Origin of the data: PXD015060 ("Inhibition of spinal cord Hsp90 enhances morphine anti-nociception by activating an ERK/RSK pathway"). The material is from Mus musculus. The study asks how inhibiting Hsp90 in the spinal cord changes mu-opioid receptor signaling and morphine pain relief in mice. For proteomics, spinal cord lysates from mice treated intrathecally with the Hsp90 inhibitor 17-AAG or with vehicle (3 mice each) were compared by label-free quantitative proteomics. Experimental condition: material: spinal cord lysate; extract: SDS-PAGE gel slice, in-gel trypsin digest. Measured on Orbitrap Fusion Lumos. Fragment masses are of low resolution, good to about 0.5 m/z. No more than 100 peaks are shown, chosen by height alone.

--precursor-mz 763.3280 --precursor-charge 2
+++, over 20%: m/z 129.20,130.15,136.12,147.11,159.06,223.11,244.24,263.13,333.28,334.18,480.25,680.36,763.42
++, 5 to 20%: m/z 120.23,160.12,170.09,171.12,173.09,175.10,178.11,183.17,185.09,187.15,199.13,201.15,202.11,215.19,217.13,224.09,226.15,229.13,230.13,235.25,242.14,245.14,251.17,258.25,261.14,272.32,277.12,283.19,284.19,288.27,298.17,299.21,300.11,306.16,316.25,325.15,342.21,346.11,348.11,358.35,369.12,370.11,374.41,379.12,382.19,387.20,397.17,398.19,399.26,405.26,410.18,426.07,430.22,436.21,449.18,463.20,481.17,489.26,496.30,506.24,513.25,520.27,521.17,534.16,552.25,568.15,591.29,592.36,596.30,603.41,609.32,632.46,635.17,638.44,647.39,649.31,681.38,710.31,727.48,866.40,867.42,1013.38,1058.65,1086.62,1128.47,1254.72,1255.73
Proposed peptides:
  SYM(ox)DFWAEFWK (confidence 0.99)
Modified residues: oxidation on M3; Monoisotopic mass: 1524.6384 Da; Backbone bonds with an ion: 9 of 10; Protein's organism: Mus musculus; Neutral mass: 1524.641 Da; Stretches of unproven order: S1-Y2
What each peak is: 147.11 y1+, 333.28 y2+, 480.25 y3+, 609.32 y4+, 680.36 y5+, 866.40 y6+, 1013.38 y7+, 1128.47 y8+, 638.44 y9++, 251.17 b2+, 398.19 b3+, 513.25 b4+, 129.20 y1-H2O+, 463.20 y3-NH3+, 591.29 y4-H2O+, 223.11 a2+, 370.11 a3+, 120.23 F immonium, 136.12 Y immonium, 159.06 W immonium, 481.17 y3+ M+1, 681.38 y5+ M+1, 867.42 y6+ M+1